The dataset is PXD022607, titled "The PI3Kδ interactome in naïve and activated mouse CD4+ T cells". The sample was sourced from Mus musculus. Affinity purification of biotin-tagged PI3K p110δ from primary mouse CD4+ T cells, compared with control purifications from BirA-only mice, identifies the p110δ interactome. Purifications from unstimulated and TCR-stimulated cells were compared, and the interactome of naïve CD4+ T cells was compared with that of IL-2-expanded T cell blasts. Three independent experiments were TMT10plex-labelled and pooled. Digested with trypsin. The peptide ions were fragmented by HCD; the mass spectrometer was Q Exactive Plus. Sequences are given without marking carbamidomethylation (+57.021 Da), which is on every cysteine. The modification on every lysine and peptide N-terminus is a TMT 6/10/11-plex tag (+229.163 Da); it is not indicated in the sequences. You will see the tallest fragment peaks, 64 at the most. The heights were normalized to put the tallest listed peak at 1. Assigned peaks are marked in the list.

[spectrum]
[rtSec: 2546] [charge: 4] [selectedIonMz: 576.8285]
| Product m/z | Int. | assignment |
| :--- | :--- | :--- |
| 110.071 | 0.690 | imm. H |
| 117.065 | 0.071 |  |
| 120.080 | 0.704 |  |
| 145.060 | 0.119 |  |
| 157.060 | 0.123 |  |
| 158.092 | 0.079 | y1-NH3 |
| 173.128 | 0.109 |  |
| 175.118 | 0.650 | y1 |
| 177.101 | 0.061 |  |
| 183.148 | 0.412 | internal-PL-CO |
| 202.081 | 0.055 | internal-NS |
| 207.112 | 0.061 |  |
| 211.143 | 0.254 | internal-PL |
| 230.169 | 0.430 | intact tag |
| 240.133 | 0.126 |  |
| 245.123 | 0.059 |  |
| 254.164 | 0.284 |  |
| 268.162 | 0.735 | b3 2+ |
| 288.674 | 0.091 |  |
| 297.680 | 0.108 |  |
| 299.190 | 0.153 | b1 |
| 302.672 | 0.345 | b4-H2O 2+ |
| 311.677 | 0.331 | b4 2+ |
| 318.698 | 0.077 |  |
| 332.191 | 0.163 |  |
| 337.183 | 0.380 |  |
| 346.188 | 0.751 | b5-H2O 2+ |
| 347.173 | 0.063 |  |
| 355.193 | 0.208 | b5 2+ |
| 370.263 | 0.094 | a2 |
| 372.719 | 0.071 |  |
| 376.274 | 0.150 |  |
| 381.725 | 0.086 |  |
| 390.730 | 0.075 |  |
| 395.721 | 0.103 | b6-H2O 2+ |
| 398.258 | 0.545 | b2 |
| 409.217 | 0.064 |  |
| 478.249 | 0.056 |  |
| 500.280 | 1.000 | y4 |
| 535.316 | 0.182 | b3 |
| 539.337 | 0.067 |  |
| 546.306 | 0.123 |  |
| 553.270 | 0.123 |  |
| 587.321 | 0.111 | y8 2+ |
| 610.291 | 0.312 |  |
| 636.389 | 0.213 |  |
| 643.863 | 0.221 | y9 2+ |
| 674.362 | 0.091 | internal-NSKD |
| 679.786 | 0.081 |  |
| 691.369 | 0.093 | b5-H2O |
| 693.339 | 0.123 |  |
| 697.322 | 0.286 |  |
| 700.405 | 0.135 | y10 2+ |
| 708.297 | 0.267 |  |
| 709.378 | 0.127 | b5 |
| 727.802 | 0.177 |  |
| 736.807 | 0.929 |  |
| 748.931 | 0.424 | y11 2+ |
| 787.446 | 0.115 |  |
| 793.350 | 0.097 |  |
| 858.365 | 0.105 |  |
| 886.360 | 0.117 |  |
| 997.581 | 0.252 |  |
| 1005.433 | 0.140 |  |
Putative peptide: S[-18.0106]VHSSVPLLNSKDPIDR
Reliability: good
Could also be: -
Elemental formula: C96[13C]8H172N26[15N]2O30; Theoretical neutral mass: 2303.3003 Da; Precursor mass error: -6.7 ppm; Explained intensity: 55%; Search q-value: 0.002; Protein: Acetyl-CoA carboxylase 1 (Acaca, Q5SWU9); Residues whose order the peaks leave open: N10-D13, P14-D16